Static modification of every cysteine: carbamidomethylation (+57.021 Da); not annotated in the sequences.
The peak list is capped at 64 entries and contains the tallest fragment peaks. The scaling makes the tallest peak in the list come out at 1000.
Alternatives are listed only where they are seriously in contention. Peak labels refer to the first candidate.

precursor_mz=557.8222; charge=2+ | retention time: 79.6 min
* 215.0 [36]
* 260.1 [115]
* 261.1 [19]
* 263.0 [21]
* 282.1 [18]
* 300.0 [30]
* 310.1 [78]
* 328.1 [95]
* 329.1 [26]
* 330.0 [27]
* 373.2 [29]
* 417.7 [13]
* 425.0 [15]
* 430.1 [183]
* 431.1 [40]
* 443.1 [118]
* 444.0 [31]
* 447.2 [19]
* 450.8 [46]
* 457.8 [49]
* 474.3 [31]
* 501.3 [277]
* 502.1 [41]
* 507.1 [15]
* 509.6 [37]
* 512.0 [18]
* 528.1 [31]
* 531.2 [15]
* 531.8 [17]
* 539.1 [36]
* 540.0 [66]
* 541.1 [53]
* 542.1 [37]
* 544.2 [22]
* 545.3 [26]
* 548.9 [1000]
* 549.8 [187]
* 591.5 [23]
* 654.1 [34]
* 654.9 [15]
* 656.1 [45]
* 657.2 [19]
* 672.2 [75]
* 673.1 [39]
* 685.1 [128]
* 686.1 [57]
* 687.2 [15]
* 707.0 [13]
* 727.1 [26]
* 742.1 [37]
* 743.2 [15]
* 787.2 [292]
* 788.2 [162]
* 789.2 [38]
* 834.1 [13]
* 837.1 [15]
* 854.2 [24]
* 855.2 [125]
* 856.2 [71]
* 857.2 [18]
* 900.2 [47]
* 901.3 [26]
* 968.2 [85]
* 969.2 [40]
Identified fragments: 260.1: y(2) +LK; 373.2: y(3) +I; 430.1: y(4) +G; 672.2: y(6) +IE; 787.2: y(7) +D; 900.2: y(8) +I; 501.3: y(9)++ +T; 215.0: b(2) +[+42.0106]-AT; 328.1: b(3) +I; 443.1: b(4) +D; 685.1: b(6) +IE; 742.1: b(7) +G; 855.2: b(8) +I; 968.2: b(9) +L; 654.1: y(6)-H2O; 300.0: a(3); 548.9: parent-H2O++; 431.1: y(4) iso1; 444.0: b(4) iso1; 654.9: y(6)-H2O iso1; 673.1: y(6) iso1; 686.1: b(6) iso1; 743.2: b(7) iso1; 788.2: y(7) iso1; 856.2: b(8) iso1; 901.3: y(8) iso1; 969.2: b(9) iso1
Proposed peptides:
1. [+42.0106]-ATIDIEGILK - 0.99
Mods: acetylation on the N-terminus
Calculated mass: 1113.6281 Da
Bonds covered: 8 of 9
Measured neutral mass: 1113.630 Da

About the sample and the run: Proteolytic enzyme: trypsin. MS/MS fragmentation: CID. Fragment tolerance: 0.5 m/z.